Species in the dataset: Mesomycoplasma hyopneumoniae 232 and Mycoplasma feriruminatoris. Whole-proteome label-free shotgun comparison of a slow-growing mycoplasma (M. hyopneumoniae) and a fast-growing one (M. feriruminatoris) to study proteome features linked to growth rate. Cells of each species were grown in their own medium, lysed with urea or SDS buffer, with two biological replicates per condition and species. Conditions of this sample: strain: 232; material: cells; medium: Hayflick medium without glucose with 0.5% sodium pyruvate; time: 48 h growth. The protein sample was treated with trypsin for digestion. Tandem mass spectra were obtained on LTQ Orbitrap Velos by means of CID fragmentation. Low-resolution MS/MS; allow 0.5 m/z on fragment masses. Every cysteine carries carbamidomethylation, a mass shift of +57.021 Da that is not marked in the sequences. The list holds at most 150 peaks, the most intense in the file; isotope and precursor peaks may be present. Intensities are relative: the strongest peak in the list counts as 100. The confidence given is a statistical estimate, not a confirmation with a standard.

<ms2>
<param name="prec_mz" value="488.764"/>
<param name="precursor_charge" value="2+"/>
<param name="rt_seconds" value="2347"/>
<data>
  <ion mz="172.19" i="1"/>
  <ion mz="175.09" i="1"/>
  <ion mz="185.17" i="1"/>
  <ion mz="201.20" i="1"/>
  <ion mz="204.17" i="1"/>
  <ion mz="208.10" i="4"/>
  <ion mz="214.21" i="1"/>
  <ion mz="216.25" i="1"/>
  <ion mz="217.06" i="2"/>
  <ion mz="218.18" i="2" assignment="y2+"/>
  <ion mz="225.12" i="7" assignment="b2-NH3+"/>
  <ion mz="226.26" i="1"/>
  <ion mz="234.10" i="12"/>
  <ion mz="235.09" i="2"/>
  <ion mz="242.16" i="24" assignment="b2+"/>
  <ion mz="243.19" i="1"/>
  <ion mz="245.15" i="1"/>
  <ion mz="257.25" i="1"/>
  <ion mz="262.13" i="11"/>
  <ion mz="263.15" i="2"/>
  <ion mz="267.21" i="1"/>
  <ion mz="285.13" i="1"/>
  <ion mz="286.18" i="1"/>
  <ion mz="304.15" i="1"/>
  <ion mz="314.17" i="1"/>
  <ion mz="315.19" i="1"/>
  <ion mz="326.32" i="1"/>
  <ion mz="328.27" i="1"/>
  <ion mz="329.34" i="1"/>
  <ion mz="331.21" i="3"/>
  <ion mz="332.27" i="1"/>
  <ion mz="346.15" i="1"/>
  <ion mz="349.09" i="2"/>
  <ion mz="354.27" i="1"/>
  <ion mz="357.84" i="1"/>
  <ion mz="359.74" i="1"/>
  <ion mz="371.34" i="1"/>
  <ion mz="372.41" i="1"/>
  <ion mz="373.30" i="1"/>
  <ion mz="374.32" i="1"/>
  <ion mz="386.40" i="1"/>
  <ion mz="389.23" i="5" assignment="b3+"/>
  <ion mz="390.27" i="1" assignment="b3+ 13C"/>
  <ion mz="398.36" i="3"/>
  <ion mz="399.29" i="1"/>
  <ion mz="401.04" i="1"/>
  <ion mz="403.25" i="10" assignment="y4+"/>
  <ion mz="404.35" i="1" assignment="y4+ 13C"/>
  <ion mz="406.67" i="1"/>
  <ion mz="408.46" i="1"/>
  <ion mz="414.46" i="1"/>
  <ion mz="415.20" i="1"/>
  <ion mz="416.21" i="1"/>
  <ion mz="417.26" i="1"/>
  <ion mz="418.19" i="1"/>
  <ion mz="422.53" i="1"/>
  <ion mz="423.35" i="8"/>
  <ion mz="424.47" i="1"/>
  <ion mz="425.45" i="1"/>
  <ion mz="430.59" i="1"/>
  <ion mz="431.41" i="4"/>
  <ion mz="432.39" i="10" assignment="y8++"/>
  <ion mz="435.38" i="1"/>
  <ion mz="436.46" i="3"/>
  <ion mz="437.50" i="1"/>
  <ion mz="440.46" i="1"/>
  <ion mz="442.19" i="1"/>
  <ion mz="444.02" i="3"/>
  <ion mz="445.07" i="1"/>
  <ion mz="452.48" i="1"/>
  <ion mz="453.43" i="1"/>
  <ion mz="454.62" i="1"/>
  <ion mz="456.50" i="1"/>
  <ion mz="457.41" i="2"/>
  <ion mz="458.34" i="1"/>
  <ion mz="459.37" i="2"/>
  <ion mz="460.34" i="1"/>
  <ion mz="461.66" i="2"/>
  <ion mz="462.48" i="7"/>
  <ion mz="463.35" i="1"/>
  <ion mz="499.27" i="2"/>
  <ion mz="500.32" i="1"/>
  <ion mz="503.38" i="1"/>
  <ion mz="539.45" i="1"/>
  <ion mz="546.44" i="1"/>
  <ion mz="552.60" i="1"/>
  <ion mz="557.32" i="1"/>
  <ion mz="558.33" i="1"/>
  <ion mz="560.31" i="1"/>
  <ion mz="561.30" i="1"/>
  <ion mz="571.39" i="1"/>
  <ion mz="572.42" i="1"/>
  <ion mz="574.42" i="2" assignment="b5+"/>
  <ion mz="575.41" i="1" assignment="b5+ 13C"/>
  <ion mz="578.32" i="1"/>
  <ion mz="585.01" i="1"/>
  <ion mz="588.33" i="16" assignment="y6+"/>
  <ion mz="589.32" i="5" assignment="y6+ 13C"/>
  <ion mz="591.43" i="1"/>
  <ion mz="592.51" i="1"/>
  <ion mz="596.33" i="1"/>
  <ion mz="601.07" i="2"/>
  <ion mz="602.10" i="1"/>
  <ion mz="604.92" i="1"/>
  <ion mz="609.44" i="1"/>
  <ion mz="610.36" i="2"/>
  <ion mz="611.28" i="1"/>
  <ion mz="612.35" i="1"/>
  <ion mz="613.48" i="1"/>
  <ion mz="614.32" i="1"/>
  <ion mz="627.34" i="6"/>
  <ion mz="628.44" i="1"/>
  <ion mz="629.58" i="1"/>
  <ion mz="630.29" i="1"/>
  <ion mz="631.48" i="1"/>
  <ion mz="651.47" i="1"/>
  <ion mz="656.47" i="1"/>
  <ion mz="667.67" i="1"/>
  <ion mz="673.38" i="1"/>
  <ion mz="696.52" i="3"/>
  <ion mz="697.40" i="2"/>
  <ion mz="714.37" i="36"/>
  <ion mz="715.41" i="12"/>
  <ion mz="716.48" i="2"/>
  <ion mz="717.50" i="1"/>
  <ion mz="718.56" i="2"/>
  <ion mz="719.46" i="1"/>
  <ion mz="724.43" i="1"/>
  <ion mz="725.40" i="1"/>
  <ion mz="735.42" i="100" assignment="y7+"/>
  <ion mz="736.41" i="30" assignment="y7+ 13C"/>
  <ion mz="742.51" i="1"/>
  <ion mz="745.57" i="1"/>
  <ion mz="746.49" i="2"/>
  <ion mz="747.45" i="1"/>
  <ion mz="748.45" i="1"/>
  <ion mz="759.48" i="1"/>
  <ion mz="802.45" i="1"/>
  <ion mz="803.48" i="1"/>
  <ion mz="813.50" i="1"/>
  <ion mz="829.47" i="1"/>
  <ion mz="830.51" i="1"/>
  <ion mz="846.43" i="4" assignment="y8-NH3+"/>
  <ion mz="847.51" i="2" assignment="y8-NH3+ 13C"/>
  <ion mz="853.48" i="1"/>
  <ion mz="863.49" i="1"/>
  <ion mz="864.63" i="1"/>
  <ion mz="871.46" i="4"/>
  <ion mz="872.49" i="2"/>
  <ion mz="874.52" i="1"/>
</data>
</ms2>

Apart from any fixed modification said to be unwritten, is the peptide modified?
No, none to report.

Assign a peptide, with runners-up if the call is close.
LQFNAGQAK
Probability correct: 99%
Other candidates: nothing close

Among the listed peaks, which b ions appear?
b2, b3 and b5.